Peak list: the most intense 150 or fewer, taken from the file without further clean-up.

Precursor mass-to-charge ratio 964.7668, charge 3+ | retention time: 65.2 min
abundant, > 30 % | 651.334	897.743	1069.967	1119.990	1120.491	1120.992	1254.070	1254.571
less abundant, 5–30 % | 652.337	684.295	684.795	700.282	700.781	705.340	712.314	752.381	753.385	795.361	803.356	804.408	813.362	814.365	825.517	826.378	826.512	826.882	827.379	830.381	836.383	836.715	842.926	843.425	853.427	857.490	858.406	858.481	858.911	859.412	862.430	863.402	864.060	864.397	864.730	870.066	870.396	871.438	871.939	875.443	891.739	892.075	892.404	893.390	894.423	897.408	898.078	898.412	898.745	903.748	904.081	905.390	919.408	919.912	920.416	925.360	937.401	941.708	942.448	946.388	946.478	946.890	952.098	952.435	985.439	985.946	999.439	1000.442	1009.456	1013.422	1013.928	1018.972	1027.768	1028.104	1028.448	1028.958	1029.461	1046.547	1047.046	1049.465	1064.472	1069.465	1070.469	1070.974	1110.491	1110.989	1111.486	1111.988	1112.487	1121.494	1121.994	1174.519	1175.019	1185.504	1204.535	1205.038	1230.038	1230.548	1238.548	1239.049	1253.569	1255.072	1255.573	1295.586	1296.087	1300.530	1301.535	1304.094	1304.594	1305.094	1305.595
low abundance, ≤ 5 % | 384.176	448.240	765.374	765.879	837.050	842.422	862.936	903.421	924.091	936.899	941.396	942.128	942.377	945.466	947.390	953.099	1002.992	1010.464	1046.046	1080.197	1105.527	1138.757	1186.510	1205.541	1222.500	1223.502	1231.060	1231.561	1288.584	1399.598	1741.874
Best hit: ESTVQGAYSSEEMKEGGIDVDTFQER
Estimated confidence: 90%
Other possibilities: -
Modifications: none
Molecular formula: C120H186N32O49S
Theoretical neutral mass: 2891.2767 Da
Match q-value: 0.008
Protein match: General transcription factor IIE subunit 1 (Gtf2e1, Q9D0D5)
Residues: 283-308
Order not fixed by the main ion series: E1-V4, G6-A7, S10-I18, D21-R26
Explained peaks: 795.361 is y6, 836.383 is b8, 894.423 is y7, 905.390 is b9-H2O, 985.439 is y17++, 985.946 is y17++ isotope, 1009.456 is y8, 1010.464 is y8 isotope, 1028.958 is y18++, 1029.461 is y18++ isotope, 1049.465 is b20++, 1110.491 is y19++, 1110.989 is y19++ isotope, 1111.486 is y19++ 2nd isotope, 1111.988 is y19++ 3rd isotope, 1174.519 is y21++, 1175.019 is y21++ isotope, 1230.038 is y22-NH3++, 1230.548 is y22-NH3++ isotope, 1231.060 is y22-NH3++ 2nd isotope, 1231.561 is y22-NH3++ 3rd isotope, 1238.548 is y22++, 1239.049 is y22++ isotope

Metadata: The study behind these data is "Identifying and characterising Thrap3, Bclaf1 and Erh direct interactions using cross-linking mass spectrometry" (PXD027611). Organism(s): Mus musculus. Conditions of this sample: strain: mouse embryonic stem cells; material: nuclear extract; treatment: DSSO cross-linking; extract: anti-ARID1A immunoprecipitation, high-pH reversed-phase fractionated. Enzyme used for proteolysis: trypsin. Instrument: Orbitrap Fusion Lumos, CID.